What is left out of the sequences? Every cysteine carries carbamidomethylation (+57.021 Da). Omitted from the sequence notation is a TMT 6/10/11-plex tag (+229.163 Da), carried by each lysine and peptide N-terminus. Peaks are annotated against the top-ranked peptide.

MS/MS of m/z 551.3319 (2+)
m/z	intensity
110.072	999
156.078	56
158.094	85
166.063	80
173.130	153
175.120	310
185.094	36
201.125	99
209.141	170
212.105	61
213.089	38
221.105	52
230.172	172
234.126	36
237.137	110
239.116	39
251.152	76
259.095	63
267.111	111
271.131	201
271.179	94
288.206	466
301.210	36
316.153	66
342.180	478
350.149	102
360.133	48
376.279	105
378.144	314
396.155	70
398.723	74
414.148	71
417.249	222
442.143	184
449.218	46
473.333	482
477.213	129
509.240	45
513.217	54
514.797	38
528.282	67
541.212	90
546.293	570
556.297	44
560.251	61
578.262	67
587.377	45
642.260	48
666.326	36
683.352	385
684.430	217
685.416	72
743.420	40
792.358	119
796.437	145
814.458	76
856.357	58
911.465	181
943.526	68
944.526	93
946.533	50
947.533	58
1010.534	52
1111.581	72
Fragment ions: [(158.09, "y1-17"), (175.12, "y1"), (230.17, "tag ion"), (271.18, "y2-17"), (288.21, "y2"), (301.21, "b1"), (417.25, "y3"), (685.42, "b5"), (814.46, "b6")]
ID: AVVADEIR
Reliability: fair, 70%
Alternatives: AIAEEAIR (speculative, 5%); anything else (speculative, 25%)
Another sequence also explains some of the peaks.
Neutral mass: 1100.649 Da

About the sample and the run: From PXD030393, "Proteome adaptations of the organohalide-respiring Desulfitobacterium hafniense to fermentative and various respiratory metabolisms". The origin of the sample is Desulfitobacterium hafniense DCB-2. Sample details: strain: DCB-2; material: cells; extract: OFF-Gel peptide fraction; fraction: 01. Protease: trypsin. Spectra were acquired by HCD fragmentation; the instrument was Orbitrap Fusion Lumos.